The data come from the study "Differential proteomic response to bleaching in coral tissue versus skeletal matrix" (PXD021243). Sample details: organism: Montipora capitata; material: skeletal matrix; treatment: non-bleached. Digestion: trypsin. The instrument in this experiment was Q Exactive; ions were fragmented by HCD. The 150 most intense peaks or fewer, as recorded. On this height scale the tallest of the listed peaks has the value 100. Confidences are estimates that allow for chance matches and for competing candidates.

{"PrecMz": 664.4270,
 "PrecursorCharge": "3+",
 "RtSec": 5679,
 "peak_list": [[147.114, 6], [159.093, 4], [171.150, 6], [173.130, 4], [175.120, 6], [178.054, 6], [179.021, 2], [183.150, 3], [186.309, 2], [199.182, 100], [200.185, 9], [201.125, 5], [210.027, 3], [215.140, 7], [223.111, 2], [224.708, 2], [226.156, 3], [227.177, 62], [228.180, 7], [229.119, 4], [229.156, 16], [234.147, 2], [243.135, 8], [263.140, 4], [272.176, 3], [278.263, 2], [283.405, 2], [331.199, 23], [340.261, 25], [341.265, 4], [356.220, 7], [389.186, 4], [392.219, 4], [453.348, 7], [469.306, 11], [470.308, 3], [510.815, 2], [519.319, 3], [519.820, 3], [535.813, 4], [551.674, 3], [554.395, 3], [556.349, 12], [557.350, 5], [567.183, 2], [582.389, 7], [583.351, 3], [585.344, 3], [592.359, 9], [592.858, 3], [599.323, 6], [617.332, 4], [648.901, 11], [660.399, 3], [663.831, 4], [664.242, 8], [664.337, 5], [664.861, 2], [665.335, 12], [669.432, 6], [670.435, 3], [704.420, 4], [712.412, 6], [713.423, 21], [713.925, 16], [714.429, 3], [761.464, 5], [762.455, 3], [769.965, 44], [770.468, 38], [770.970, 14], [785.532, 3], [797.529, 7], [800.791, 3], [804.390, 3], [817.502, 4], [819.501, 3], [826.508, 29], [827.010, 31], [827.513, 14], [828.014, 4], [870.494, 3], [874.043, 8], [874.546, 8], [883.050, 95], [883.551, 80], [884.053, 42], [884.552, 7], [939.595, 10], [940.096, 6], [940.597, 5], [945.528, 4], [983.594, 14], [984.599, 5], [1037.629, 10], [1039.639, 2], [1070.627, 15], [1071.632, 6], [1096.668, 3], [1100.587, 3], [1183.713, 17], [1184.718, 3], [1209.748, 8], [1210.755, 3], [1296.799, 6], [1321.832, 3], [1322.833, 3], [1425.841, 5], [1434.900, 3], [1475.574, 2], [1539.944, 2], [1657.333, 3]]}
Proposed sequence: LILLLEILSGEKLPKPSK
Certainty: near certain
Lower-ranked matches: none in contention
PTMs: none; Molecular formula: C94H167N21O25; Monoisotopic mass: 1990.2442 Da; Mass error: +7.5 ppm; Backbone bonds with an ion: 15 of 17; Observed mass: 1990.259 Da; Stretches of unproven order: G10-E11, P14-K15
Annotation:
* 147.11 = y1
* 234.15 = y2
* 331.20 = y3
* 556.35 = y5
* 669.43 = y6
* 797.53 = y7
* 983.59 = y9
* 1070.63 = y10
* 535.81 = y10 2+
* 1183.71 = y11
* 592.36 = y11 2+
* 1296.80 = y12
* 648.90 = y12 2+
* 1425.84 = y13
* 713.42 = y13 2+
* 769.97 = y14 2+
* 826.51 = y15 2+
* 883.05 = y16 2+
* 939.60 = y17 2+
* 227.18 = b2
* 340.26 = b3
* 453.35 = b4
* 1322.83 = b12
* 583.35 = y11-H2O 2+
* 704.42 = y13-H2O 2+
* 817.50 = y15-H2O 2+
* 874.04 = y16-H2O 2+
* 199.18 = a2
* 173.13 = internal LS-CO
* 201.13 = internal LS
* 215.14 = internal LE-CO
* 226.16 = internal PK
* 243.14 = internal LE
* 356.22 = internal LLE
* 469.31 = internal LLLE
* 200.19 = a2 13C
* 228.18 = b2 13C
* 341.27 = b3 13C
* 470.31 = internal LLLE 13C
* 557.35 = y5 13C
* 592.86 = y11 2+ 13C
* 670.44 = y6 13C
* 713.93 = y13 2+ 13C
* 714.43 = y13 2+ 13C2
* 770.47 = y14 2+ 13C
* 770.97 = y14 2+ 13C2
* 827.01 = y15 2+ 13C
* 827.51 = y15 2+ 13C2
* 828.01 = y15 2+ 13C3
* 874.55 = y16-H2O 2+ 13C
* 883.55 = y16 2+ 13C
* 884.05 = y16 2+ 13C2
* 884.55 = y16 2+ 13C3
* 940.10 = y17 2+ 13C
* 940.60 = y17 2+ 13C2
* 984.60 = y9 13C
* 1071.63 = y10 13C
* 1184.72 = y11 13C